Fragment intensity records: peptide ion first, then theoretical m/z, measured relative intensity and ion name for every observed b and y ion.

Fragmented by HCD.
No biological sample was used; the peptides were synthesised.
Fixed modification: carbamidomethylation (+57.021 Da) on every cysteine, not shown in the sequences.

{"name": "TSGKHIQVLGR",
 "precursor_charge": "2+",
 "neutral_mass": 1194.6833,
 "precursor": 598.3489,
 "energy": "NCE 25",
 "peakList": [[822.494, 100, "y7"], [504.309, 56, "y9²⁺"], [685.436, 46, "y6"], [572.352, 37, "y5"], [411.751, 36, "y7²⁺"], [374.203, 34, "b4"], [624.346, 25, "b6"], [547.825, 21, "y10²⁺"], [232.140, 16, "y2"], [964.557, 12, "b9"], [345.224, 12, "y3"], [444.293, 11, "y4"], [511.262, 11, "b5"], [475.798, 10, "y8²⁺"], [175.119, 8, "y1"], [752.405, 8, "b7"], [851.473, 7, "b8"], [1007.611, 5, "y9"], [189.087, 4, "b2"], [1021.579, 4, "b10"], [482.782, 2, "b9²⁺"]]}

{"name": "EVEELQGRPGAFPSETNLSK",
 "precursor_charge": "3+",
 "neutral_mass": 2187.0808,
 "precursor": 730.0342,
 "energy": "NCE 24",
 "peakList": [[730.878, 100, "y14²⁺"], [794.908, 79, "y15²⁺"], [980.492, 61, "y18²⁺"], [851.450, 53, "y16²⁺"], [875.447, 39, "y8"], [438.227, 36, "y8²⁺"], [915.971, 32, "y17²⁺"], [229.118, 19, "b2"], [624.317, 13, "y12²⁺"], [487.203, 10, "b4"], [511.761, 9, "y9²⁺"], [1247.627, 7, "y12"], [358.161, 7, "b3"], [778.394, 7, "y7"], [600.288, 6, "b5"], [702.367, 6, "y13²⁺"], [941.469, 5, "b8"], [1022.515, 4, "y9"], [234.145, 3, "y2"], [583.794, 3, "b11²⁺"], [471.238, 3, "b8²⁺"], [1313.648, 3, "b12"], [657.328, 3, "b12²⁺"], [562.320, 3, "y5"], [728.346, 2, "b6"], [1166.580, 2, "b11"], [691.362, 2, "y6"], [1150.574, 1, "y11"], [147.113, 1, "y1"], [1030.026, 1, "y19²⁺"], [347.229, 1, "y3"], [461.272, 1, "y4"], [1093.552, 1, "y10"], [785.368, 1, "b7"], [1095.543, 1, "b10"], [575.791, 1, "y11²⁺"], [548.275, 1, "b10²⁺"], [977.979, 1, "b18²⁺"], [864.415, 1, "b16²⁺"]]}

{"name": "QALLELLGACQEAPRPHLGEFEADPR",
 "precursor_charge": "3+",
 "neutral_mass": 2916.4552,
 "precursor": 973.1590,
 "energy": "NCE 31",
 "peakList": [[272.172, 100, "y2"], [1068.998, 16, "y19²⁺"], [313.187, 13, "b3"], [1125.540, 9, "y20²⁺"], [1246.603, 6, "y22²⁺"], [200.103, 6, "b2"], [1182.082, 6, "y21²⁺"], [555.314, 5, "b5"], [175.119, 5, "y1"], [1303.145, 4, "y23²⁺"], [668.398, 4, "b6"], [1323.653, 4, "b24²⁺"], [1004.968, 3, "y17²⁺"], [426.271, 3, "b4"], [796.402, 2, "y14²⁺"], [1040.487, 2, "y18²⁺"], [1359.687, 2, "y24²⁺"], [760.884, 2, "y13²⁺"], [781.482, 1, "b7"], [924.953, 1, "y16²⁺"], [860.924, 1, "y15²⁺"], [1267.607, 1, "y11"], [734.347, 1, "y6"], [1166.099, 1, "b21²⁺"], [712.357, 1, "y12²⁺"], [458.236, 1, "y4"], [587.278, 1, "y5"]]}

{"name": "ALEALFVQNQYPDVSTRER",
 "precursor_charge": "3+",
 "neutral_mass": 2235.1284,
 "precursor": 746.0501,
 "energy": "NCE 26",
 "peakList": [[869.929, 100, "y14²⁺"], [796.395, 63, "y13²⁺"], [1026.511, 50, "y17²⁺"], [185.128, 47, "b2"], [926.471, 44, "y15²⁺"], [961.990, 43, "y16²⁺"], [385.208, 35, "b4"], [314.171, 34, "b3"], [682.831, 14, "y11²⁺"], [175.119, 10, "y1"], [498.292, 10, "b5"], [645.361, 7, "b6"], [862.438, 6, "y7"], [480.249, 6, "y8²⁺"], [561.781, 6, "y9²⁺"], [625.810, 5, "y10²⁺"], [374.209, 4, "y6²⁺"]]}

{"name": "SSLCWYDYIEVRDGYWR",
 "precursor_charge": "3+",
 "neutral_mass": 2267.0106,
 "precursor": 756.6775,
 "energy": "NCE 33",
 "peakList": [[817.884, 100, "y12²⁺"], [910.923, 96, "y13²⁺"], [678.838, 82, "y10²⁺"], [990.939, 65, "y14²⁺"], [581.283, 39, "y4"], [736.352, 37, "y11²⁺"], [476.243, 23, "y7²⁺"], [175.119, 21, "y1"], [175.071, 12, "b2"], [1047.481, 10, "y15²⁺"], [696.310, 9, "y5"], [540.765, 6, "y8²⁺"], [288.155, 5, "b3"], [597.307, 5, "y9²⁺"], [951.480, 3, "y7"], [448.186, 3, "b4"], [361.198, 2, "y2"], [1080.522, 2, "y8"], [524.262, 1, "y3"]]}

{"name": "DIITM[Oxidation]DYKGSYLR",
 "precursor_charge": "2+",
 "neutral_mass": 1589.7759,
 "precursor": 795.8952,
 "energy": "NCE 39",
 "peakList": [[595.320, 100, "y5"], [229.118, 96, "b2"], [886.478, 83, "y7"], [723.415, 52, "y6"], [175.119, 50, "y1"], [1001.505, 48, "y8"], [342.202, 14, "b3"], [538.298, 13, "y4"], [443.743, 12, "y7²⁺"], [451.266, 10, "y3"], [288.203, 10, "y2"], [625.298, 9, "y10²⁺"], [574.774, 8, "y9²⁺"], [443.250, 7, "b4"], [1249.588, 6, "y10"], [501.256, 6, "y8²⁺"], [362.211, 6, "y6²⁺"], [1148.541, 4, "y9"], [681.840, 3, "y11²⁺"], [1362.672, 2, "y11"]]}

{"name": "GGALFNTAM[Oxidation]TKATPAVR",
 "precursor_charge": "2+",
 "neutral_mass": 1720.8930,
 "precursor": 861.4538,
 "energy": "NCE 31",
 "peakList": [[442.277, 100, "y4"], [712.372, 70, "y13²⁺"], [1276.668, 61, "y12"], [614.362, 61, "y6"], [843.505, 58, "y8"], [1061.577, 56, "y10"], [638.838, 49, "y12²⁺"], [742.457, 46, "y7"], [543.325, 44, "y5"], [299.171, 43, "b4"], [186.087, 41, "b3"], [175.119, 41, "y1"], [1162.625, 37, "y11"], [990.540, 37, "y9"], [1423.736, 29, "y13"], [768.914, 26, "y14²⁺"], [446.240, 19, "b5"], [1280.630, 12, "b13"], [581.816, 10, "y11²⁺"]]}

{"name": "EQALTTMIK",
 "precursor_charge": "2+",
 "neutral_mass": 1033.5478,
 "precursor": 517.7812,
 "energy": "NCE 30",
 "peakList": [[593.333, 100, "y5"], [777.454, 99, "y7"], [706.417, 45, "y6"], [492.285, 29, "y4"], [147.113, 24, "y1"], [260.197, 19, "y2"], [391.237, 14, "y3"], [258.108, 12, "b2"], [329.146, 6, "b3"], [353.712, 2, "y6²⁺"]]}

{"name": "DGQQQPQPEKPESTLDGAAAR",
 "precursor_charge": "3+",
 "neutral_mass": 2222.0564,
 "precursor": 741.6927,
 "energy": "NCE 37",
 "peakList": [[1087.538, 100, "y11"], [445.252, 69, "y5"], [301.114, 29, "b3"], [721.368, 25, "y14²⁺"], [1441.728, 22, "y14"], [429.173, 21, "b4"], [861.442, 19, "y9"], [608.320, 19, "y12²⁺"], [560.279, 18, "y6"], [173.056, 14, "b2"], [673.363, 11, "y7"], [175.119, 9, "y1"], [544.273, 9, "y11²⁺"], [557.231, 9, "b5"], [1215.633, 8, "y12"], [990.485, 8, "y10"], [774.410, 8, "y8"], [833.923, 6, "y16²⁺"], [337.185, 5, "y7²⁺"], [317.193, 3, "y3"], [1344.675, 3, "y13"], [246.156, 2, "y2"], [654.284, 2, "b6"], [782.343, 1, "b7"], [672.841, 1, "y13²⁺"], [388.230, 1, "y4"], [1569.787, 1, "y15"]]}

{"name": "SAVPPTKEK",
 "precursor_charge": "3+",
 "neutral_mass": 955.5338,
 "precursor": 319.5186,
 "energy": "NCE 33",
 "peakList": [[147.113, 100, "y1"], [602.351, 72, "y5"], [350.205, 27, "y6²⁺"], [159.076, 25, "b2"], [699.404, 22, "y6"], [258.145, 20, "b3"], [301.679, 15, "y5²⁺"], [505.298, 14, "y4"], [404.250, 13, "y3"], [276.155, 11, "y2"], [681.393, 4, "b7"], [553.298, 4, "b6"]]}

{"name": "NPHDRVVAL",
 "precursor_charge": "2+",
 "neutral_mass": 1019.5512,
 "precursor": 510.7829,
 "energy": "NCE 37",
 "peakList": [[672.404, 100, "y6"], [405.235, 66, "y7²⁺"], [809.463, 62, "y7"], [132.102, 50, "y1"], [557.377, 23, "y5"], [203.139, 23, "y2"], [453.761, 11, "y8²⁺"], [310.649, 9, "b5²⁺"], [360.183, 7, "b6²⁺"], [906.516, 6, "y8"], [818.427, 5, "b7"], [719.358, 5, "b6"], [212.103, 4, "b2"], [445.236, 4, "b8²⁺"], [620.290, 4, "b5"], [889.464, 4, "b8"]]}

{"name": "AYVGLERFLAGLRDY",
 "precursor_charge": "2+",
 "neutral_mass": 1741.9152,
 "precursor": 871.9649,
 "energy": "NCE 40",
 "peakList": [[235.108, 100, "b2"], [781.428, 19, "b14²⁺"], [954.504, 18, "y8"], [391.198, 17, "b4"], [694.352, 17, "y6"], [723.914, 14, "b13²⁺"], [555.806, 14, "y9²⁺"], [623.315, 13, "y5"], [807.436, 13, "y7"], [1177.636, 11, "b11"], [334.176, 9, "b3"], [789.425, 9, "b7"], [297.108, 7, "y2"], [182.081, 7, "y1"], [453.209, 6, "y3"], [1120.615, 6, "b10"], [1049.578, 6, "b9"], [936.494, 4, "b8"], [1290.720, 4, "b12"], [754.915, 4, "y13²⁺"], [705.380, 3, "y12²⁺"], [504.282, 3, "b5"], [566.293, 3, "y4"], [633.324, 2, "b6"], [620.328, 2, "y10²⁺"], [676.870, 1, "y11²⁺"], [836.446, 1, "y14²⁺"], [560.811, 1, "b10²⁺"], [1409.754, 1, "y12"], [1110.605, 1, "y9"], [589.322, 1, "b11²⁺"]]}